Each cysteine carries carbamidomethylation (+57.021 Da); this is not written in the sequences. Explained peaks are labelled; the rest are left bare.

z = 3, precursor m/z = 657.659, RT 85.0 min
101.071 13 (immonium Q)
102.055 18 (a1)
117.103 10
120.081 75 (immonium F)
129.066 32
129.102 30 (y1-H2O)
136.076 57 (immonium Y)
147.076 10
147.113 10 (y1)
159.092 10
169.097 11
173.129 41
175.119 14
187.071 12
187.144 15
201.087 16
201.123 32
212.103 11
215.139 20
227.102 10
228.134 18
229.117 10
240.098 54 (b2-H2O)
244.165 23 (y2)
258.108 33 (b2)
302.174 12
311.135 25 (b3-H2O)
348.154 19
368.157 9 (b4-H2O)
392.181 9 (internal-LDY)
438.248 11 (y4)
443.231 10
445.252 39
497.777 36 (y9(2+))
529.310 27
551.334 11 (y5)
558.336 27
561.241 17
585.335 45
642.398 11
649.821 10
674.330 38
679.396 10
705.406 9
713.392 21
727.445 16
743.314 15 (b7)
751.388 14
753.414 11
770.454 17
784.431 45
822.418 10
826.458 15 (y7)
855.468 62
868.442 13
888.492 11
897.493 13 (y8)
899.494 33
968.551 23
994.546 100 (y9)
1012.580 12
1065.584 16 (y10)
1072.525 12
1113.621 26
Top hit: EQAGELDYAPAFQLGHPK
P(correct): 0.99
Modified residues: none | Elemental formula: C89H131N23O28 | Calculated mass: 1969.9534 Da | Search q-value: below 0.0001 | Stretches of unproven order: E1-Q2, A3-D7, F12-Q13, G15-H16
Probable second peptide in the scan: EAFLAAQPELAR/2 at m/z 658.36, with y1 175.119, b2 201.087, b3 348.154, y5 585.335, y6 713.392, y7 784.431, y8 855.468, y9 968.551

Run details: The protease here was trypsin. Spectra were recorded on Orbitrap Exploris 480 using HCD fragmentation.